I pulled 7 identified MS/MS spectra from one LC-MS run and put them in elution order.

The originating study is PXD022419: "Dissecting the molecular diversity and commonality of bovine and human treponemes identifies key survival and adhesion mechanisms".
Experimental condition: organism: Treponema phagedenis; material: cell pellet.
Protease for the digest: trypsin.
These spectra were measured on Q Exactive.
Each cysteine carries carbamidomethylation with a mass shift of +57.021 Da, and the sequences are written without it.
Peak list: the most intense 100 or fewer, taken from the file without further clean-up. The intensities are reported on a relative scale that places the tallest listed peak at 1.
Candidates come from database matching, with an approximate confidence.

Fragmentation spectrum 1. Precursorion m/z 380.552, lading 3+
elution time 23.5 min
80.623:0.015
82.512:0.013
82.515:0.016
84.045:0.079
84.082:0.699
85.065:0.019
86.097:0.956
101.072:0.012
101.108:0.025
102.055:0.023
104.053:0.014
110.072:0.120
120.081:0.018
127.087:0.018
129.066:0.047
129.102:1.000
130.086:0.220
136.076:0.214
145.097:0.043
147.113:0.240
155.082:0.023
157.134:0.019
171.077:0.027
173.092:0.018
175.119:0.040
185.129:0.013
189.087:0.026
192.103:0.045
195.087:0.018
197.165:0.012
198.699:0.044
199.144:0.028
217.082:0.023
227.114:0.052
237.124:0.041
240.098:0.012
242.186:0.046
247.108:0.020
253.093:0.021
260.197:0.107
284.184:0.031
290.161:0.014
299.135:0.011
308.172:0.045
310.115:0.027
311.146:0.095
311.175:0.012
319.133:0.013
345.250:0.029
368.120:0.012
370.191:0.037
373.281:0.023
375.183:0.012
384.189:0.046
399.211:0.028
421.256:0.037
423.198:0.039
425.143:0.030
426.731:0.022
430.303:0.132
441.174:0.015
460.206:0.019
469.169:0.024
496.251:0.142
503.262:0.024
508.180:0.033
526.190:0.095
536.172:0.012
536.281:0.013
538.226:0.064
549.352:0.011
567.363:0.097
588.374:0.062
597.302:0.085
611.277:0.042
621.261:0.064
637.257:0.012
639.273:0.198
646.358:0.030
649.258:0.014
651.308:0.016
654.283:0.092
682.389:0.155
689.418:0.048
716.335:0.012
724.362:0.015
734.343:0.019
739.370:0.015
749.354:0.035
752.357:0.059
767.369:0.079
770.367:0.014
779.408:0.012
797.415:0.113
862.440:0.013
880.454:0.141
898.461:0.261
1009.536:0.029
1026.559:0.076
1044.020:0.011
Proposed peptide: IKTDDHGLLK (prob. 99%)
Monoisotopic mass: 1138.6346 Da
Bonds covered: 9 of 9
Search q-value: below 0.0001
Identified fragments:
y1	147.11
y2	260.20
y3	373.28
y4	430.30
y5	567.36
y5++	284.18
y6	682.39
y7	797.42
y7++	399.21
y8	898.46
y9	1026.56
b2	242.19
b7	767.37
b7++	384.19
b8	880.45
y1-H2O	129.10
y1-NH3	130.09
y7-H2O	779.41
y9-NH3	1009.54
b7-H2O	749.35
b7-H2O++	375.18
b8-H2O	862.44
a7	739.37
internal TD-CO	189.09
internal HG	195.09
internal TD	217.08
internal DH	253.09
internal HGL	308.17
internal DHG	310.12
internal DDH	368.12
internal HGLL	421.26
internal DHGL	423.20
internal DDHG	425.14
internal KTDD	460.21
internal TDDH	469.17
K-NH3 immonium	84.08
L/I immonium	86.10
K immonium	101.11
H immonium	110.07

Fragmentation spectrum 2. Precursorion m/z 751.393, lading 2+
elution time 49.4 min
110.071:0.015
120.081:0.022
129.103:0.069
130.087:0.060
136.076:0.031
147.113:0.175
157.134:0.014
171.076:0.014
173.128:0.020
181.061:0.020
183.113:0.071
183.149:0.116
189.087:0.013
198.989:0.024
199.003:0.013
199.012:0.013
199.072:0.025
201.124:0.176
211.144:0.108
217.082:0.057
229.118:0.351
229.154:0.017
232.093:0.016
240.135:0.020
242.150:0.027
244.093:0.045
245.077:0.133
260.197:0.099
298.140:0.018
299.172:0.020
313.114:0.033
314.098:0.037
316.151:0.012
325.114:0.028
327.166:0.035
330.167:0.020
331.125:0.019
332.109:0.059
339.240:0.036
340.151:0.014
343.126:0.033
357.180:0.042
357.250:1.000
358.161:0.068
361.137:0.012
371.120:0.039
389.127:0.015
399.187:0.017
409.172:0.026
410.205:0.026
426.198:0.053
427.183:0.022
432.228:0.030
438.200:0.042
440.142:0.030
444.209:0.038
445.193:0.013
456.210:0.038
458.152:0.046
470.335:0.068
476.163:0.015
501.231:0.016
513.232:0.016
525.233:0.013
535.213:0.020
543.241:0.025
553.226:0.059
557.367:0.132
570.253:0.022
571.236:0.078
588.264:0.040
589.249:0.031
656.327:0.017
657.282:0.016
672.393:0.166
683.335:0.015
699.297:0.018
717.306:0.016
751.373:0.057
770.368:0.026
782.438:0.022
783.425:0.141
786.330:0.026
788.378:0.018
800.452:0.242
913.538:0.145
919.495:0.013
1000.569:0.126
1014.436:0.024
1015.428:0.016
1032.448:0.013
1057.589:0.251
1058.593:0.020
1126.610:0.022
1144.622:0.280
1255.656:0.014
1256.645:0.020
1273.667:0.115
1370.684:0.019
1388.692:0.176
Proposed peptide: IDESGSIQDSIPLK (prob. 99%)
Monoisotopic mass: 1500.7672 Da
Bonds covered: 13 of 13
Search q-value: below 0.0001
Identified fragments:
y1	147.11
y2	260.20
y3	357.25
y4	470.34
y5	557.37
y6	672.39
y7	800.45
y8	913.54
y9	1000.57
y10	1057.59
y11	1144.62
y12	1273.67
y13	1388.69
b2	229.12
b3	358.16
b4	445.19
b6	589.25
b10	1032.45
y1-H2O	129.10
y1-NH3	130.09
y3-H2O	339.24
y7-H2O	782.44
y7-NH3	783.43
y11-H2O	1126.61
y12-H2O	1255.66
y12-NH3	1256.65
y13-H2O	1370.68
b3-H2O	340.15
b4-H2O	427.18
b6-H2O	571.24
b10-H2O	1014.44
a2	201.12
a3	330.17
internal IP-CO	183.15
internal ES-CO	189.09
internal ES-H2O	199.07
internal IP	211.14
internal ES	217.08
internal SGS	232.09
internal IQ	242.15
internal QD	244.09
internal DE	245.08
internal DSI-H2O	298.14
internal QDS-H2O	313.11
internal DES-H2O	314.10
internal DSI	316.15
internal QDS	331.13
internal DES	332.11
internal IQD	357.18
internal ESGS	361.14
internal SIQD	444.21
y10 13C	1058.59

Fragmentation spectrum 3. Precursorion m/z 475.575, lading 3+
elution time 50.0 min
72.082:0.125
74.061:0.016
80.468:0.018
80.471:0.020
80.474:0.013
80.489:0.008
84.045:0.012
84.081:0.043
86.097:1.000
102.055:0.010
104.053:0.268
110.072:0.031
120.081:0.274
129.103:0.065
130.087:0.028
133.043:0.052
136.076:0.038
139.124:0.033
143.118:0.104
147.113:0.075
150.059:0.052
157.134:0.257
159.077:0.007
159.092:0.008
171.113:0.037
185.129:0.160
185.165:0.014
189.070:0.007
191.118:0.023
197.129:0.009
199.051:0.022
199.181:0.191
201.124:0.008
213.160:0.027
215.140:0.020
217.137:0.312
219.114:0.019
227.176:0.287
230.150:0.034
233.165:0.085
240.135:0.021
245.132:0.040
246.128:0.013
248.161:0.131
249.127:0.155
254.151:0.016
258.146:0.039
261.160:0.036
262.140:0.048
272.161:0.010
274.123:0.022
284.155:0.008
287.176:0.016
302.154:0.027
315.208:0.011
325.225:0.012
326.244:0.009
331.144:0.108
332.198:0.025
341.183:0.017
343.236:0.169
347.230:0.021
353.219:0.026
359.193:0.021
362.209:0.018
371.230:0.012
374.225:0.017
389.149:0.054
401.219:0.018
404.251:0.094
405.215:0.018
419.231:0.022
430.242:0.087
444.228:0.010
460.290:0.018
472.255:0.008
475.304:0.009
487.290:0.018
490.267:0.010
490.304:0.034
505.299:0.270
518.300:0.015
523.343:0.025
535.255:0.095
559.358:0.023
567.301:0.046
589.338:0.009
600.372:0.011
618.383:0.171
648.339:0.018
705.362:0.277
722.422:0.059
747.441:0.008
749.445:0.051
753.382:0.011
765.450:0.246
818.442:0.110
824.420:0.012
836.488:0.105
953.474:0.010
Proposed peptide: GLMGLEAWHPSAR (prob. 99%)
Monoisotopic mass: 1423.7031 Da
Bonds covered: 7 of 12
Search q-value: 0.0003
Protein: PHP domain protein (FUT82_12815, A0A0B7GZX9)
Identified fragments:
y4	430.24
y5	567.30
y5++	284.16
y6	753.38
y7	824.42
b2	171.11
b3	302.15
b5	472.26
a2	143.12
E-H2O immonium	84.05
L/I immonium	86.10
E immonium	102.06
M immonium	104.05
H immonium	110.07
W immonium	159.09
Likely also present: LAFLTGVTK (2+, m/z 475.29): y1 147.11, b2 185.13, y2 248.16, b3 332.20, y3 347.23, y4 404.25, y5 505.30, y6 618.38, y7 765.45, y8 836.49

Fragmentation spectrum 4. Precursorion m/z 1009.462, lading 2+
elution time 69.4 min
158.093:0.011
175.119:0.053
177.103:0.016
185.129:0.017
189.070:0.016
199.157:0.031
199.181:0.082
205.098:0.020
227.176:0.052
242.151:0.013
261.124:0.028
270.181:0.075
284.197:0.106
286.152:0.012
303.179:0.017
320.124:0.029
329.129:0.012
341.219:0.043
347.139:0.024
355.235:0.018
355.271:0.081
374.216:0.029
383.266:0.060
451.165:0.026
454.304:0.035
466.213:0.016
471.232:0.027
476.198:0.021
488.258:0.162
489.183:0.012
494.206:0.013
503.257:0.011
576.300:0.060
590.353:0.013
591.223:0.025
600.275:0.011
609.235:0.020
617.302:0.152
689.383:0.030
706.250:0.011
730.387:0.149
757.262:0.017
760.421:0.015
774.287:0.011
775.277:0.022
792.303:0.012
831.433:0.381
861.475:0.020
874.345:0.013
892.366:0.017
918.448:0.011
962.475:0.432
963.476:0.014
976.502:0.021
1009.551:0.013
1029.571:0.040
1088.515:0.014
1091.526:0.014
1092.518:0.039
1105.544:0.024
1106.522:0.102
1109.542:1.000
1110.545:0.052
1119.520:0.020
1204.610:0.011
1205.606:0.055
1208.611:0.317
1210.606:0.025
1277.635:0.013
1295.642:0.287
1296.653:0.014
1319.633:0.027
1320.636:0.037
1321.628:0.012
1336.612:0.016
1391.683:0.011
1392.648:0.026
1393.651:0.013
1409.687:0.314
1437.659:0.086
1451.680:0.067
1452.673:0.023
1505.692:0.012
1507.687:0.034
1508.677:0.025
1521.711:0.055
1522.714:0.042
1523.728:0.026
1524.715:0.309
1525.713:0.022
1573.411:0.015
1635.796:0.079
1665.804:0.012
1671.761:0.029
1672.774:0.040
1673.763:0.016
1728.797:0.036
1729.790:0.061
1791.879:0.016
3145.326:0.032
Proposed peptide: TGMGFDNSVFMTIENAQR (prob. 99%)
Monoisotopic mass: 2016.9033 Da
Bonds covered: 15 of 17
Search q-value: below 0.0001
Protein: ABC transporter permease (FUT82_07590, A0A0B7H0Z1)
Identified fragments:
y1	175.12
y2	303.18
y3	374.22
y4	488.26
y5	617.30
y6	730.39
y7	831.43
y8	962.48
y9	1109.54
y10	1208.61
y11	1295.64
y12	1409.69
y13	1524.72
y15	1728.80
b4	347.14
b5	494.21
b6	609.24
y1-NH3	158.09
y2-NH3	286.15
y4-NH3	471.23
y5-NH3	600.28
y9-H2O	1091.53
y9-NH3	1092.52
y11-H2O	1277.64
y12-H2O	1391.68
y12-NH3	1392.65
y13-NH3	1507.69
b4-H2O	329.13
b5-H2O	476.20
b6-H2O	591.22
b7-NH3	706.25
b8-H2O	792.30
a5	466.21
internal GF-CO	177.10
internal GM	189.07
internal GF	205.10
internal GFD	320.12
internal MGFD	451.17
y8 13C	963.48
y9 13C	1110.55
y11 13C	1296.65
y12-NH3 13C	1393.65
y13 13C	1525.71
y15 13C	1729.79

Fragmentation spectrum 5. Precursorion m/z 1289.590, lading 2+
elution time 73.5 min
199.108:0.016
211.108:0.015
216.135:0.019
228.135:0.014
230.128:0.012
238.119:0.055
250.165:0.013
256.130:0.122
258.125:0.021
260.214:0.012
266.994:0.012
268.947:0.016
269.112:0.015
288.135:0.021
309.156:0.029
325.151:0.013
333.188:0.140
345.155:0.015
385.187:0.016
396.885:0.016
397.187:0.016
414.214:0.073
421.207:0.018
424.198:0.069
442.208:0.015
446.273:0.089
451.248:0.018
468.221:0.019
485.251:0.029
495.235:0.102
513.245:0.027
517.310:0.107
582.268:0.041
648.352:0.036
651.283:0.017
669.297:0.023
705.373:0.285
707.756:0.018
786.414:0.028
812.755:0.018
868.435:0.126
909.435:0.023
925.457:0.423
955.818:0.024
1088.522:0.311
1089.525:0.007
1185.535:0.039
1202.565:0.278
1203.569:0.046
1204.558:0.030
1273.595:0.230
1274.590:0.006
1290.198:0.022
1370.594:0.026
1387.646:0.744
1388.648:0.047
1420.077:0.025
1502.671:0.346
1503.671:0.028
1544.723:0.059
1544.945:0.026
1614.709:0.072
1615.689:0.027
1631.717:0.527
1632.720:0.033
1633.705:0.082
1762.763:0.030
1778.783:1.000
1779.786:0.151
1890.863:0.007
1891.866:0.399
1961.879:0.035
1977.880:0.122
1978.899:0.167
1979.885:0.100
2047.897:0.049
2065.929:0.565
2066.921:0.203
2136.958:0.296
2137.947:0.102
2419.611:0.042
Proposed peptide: GPTWASSLFEDNANYGYGMALGTR (prob. 99%)
Monoisotopic mass: 2577.1594 Da
Bonds covered: 19 of 23
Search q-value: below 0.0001
Protein: Pyruvate:ferredoxin (Flavodoxin) oxidoreductase (nifJ, A0AAE6IUL6)
Identified fragments:
y3	333.19
y4	446.27
y5	517.31
y6	648.35
y7	705.37
y8	868.44
y9	925.46
y10	1088.52
y11	1202.57
y12	1273.60
y13	1387.65
y14	1502.67
y15	1631.72
y16	1778.78
y17	1891.87
y18	1978.90
y19	2065.93
y20	2136.96
b3	256.13
b4	442.21
b5	513.25
y11-NH3	1185.54
y18-NH3	1961.88
b3-H2O	238.12
b4-H2O	424.20
b5-H2O	495.24
b6-H2O	582.27
b7-H2O	669.30
a3	228.14
a4	414.21
a5	485.25
internal PT	199.11
internal WA-CO	230.13
internal WA	258.13
internal TW	288.14
internal WAS	345.16
internal PTW	385.19
y10 13C	1089.53
y11 13C	1203.57
y12 13C	1274.59
y13 13C	1388.65
y14 13C	1503.67
y15 13C	1632.72
y16 13C	1779.79
y19 13C	2066.92
y20 13C	2137.95

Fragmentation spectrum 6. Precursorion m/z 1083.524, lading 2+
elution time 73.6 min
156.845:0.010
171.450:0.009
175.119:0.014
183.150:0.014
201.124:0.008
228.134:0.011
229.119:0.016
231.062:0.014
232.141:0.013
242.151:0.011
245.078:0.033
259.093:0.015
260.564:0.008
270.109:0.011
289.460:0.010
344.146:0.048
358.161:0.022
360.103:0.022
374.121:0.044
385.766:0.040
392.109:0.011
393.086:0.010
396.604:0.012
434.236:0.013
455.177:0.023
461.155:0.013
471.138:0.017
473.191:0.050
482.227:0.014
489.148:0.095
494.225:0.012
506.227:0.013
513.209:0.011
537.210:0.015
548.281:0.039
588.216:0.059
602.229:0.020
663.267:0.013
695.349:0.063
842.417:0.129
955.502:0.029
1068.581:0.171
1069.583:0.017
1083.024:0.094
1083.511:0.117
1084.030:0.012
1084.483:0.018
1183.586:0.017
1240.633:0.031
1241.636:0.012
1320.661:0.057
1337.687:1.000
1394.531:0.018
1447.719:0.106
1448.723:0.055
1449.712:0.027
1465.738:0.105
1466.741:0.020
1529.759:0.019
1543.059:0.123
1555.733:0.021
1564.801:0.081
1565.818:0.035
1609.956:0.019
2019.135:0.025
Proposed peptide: IDDEEVQPGDLLFFNTTGR (prob. 99%)
Monoisotopic mass: 2165.0277 Da
Bonds covered: 15 of 18
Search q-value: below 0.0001
Protein: NlpC/P60 family protein (FUT82_05435, A0A0B7GUJ5)
Identified fragments:
y1	175.12
y2	232.14
y4	434.24
y5	548.28
y6	695.35
y7	842.42
y8	955.50
y9	1068.58
y11	1240.63
y12	1337.69
y13	1465.74
y14	1564.80
b2	229.12
b3	344.15
b4	473.19
b5	602.23
y12-NH3	1320.66
b4-H2O	455.18
a2	201.12
internal VQ	228.13
internal DD	231.06
internal DE	245.08
internal EE	259.09
internal PGD	270.11
internal EEV	358.16
internal DDE	360.10
internal DEE	374.12
internal DDEE	489.15
y9 13C	1069.58
y11 13C	1241.64
y13 13C	1466.74

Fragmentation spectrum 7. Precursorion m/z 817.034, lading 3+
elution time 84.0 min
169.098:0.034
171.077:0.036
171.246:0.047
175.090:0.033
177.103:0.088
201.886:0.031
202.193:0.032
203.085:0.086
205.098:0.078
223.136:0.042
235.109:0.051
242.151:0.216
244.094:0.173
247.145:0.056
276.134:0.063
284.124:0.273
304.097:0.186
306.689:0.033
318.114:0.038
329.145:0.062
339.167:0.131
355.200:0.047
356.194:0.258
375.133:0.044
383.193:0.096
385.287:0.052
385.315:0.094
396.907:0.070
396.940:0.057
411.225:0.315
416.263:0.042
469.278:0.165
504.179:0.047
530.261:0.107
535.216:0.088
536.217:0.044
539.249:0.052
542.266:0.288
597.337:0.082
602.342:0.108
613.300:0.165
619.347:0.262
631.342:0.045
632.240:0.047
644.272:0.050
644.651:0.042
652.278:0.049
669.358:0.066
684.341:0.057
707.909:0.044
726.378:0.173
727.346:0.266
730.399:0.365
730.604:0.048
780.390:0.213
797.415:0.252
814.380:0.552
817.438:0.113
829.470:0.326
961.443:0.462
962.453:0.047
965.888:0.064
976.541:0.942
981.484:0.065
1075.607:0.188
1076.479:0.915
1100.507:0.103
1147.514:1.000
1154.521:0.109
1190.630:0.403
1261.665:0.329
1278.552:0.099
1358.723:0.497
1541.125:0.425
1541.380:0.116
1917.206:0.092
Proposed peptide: LQNLQEAMGDAMADFSNAMTYK (prob. 99%)
Monoisotopic mass: 2448.0760 Da
Bonds covered: 16 of 21
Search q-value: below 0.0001
Protein: AMP-binding enzyme (FUT82_16200, A0A0B7GZZ9)
Identified fragments:
y3	411.23
y4	542.27
y5	613.30
y6	727.35
y7	814.38
y8	961.44
y9	1076.48
y10	1147.51
y11	1278.55
b2	242.15
b3	356.19
b4	469.28
b5	597.34
b6	726.38
b7	797.42
b10	1100.51
b3-NH3	339.17
b7-NH3	780.39
b11-NH3	1154.52
internal AM-CO	175.09
internal AM	203.09
internal FS	235.11
internal GDA	244.09
internal MGD	304.10
internal DAM	318.11
internal QEA	329.15
internal AMGD	375.13
y8 13C	962.45